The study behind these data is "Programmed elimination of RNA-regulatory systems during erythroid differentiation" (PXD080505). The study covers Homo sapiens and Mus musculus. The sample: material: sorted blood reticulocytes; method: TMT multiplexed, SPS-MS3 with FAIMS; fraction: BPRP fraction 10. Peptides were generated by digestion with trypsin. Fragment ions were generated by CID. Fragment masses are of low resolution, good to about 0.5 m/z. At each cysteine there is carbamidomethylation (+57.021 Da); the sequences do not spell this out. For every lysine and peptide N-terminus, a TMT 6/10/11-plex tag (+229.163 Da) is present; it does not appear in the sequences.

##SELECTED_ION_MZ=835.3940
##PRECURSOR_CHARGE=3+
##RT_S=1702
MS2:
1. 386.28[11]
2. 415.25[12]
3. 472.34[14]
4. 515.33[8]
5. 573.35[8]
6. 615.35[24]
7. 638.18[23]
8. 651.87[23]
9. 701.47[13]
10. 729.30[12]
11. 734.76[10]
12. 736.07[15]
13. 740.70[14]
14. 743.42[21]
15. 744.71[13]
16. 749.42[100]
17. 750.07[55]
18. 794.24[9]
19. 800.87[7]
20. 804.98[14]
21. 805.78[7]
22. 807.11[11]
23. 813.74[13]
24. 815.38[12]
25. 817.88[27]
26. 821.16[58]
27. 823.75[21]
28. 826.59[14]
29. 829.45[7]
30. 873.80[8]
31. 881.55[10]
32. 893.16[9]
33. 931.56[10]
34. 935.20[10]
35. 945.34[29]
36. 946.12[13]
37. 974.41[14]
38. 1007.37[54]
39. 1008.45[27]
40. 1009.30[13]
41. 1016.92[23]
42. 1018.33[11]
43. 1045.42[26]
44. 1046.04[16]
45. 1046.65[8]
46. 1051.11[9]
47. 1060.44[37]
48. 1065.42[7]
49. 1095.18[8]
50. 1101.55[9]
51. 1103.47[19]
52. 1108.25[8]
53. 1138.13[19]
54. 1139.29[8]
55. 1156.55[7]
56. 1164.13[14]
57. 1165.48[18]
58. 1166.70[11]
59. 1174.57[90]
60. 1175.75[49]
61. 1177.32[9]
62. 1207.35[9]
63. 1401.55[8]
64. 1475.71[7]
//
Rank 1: GQGPCYDSSVVSSSVQGATPGGR, carrying a sodium ion in place of a proton (+21.982 Da) at an undetermined site
Confidence: toss-up
Fragment assignments:
386.28 y4
415.25 b2
472.34 b3
515.33 b7^2+
615.35 y7
701.47 b11^2+ or a5
729.30 b5
736.07 b12-18^2+
743.42 y8
807.11 y17^2+
829.45 prec-18^3+
881.55 b15^2+
945.34 b16^2+
974.41 b17^2+
1016.92 y20^2+
1045.42 y21^2+
1051.11 b19-18^2+
1060.44 b19^2+
1103.47 y12
1156.55 b22-18^2+
1165.48 b22^2+
1401.55 b11
1475.71 y16